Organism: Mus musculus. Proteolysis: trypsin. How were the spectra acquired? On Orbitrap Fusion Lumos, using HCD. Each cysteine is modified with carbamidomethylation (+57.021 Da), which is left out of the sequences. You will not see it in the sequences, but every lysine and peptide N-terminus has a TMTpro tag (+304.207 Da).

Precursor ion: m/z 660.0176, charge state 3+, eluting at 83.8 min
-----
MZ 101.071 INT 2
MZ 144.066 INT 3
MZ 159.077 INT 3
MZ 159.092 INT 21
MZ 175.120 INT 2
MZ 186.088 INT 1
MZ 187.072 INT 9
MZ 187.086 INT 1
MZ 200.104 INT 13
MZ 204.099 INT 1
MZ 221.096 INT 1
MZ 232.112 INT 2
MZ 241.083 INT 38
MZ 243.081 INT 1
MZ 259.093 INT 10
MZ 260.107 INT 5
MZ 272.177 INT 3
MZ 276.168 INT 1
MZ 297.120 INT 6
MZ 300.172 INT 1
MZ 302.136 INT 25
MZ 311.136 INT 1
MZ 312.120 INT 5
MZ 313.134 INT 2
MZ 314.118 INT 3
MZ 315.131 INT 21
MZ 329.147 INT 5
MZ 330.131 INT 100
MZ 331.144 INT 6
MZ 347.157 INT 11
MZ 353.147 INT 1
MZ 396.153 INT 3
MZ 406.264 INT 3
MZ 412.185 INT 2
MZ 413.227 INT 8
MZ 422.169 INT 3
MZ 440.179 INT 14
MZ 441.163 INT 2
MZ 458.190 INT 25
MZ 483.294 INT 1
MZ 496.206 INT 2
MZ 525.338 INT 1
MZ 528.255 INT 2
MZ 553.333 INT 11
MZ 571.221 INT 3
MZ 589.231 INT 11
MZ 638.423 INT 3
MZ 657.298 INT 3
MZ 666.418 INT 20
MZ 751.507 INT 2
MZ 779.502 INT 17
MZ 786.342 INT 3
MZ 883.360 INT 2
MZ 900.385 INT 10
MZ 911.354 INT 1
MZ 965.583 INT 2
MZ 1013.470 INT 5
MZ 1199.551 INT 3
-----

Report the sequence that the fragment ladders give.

For precursor m/z 660.0176 and charge 3+: neutral mass 1977.031 Da.

y ladder, read from the C-terminal end, beginning with water plus a proton (19.018):
y1 175.120: +156.102 = R
y2 276.168: +101.048 = T
y3 413.227: +137.059 = H
y4 528.255: +115.028 = D
y5 657.298: +129.043 = E
y6 786.342: +129.044 = E
y7 900.385: +114.043 = N
y8 1013.470: +113.085 = L/I
y9 1199.551: +186.081 = W
MH+ - last y ion: 778.49 = a gap of unknown composition

With a proton (1.007) as the starting point, the b ladder from the N-terminus reads:
b1 406.264: +405.257 = T with the terminal +304.21
b2 553.333: +147.069 = F
b3 666.418: +113.085 = L/I
b4 779.502: +113.084 = L/I
b5 965.583: +186.081 = W

This spectrum was matched to TFLIWINEEDHTR, which has a computed mass of 1977.028 Da. The ladders do not distinguish L from I.

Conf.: confident
Labelled peaks: immonium W 159.092 | b3 666.418 | b4 779.502 | b2 553.333 | y7 900.385 | y3 413.227 | y8 1013.470 | b1 406.264 | y5 657.298 | a3 638.423 | y9 1199.551 | y6 786.342 | y7-NH3 883.360 | y4 528.255 | y1 175.120 | b5 965.583 | a4 751.507 | y2 276.168 | a2 525.338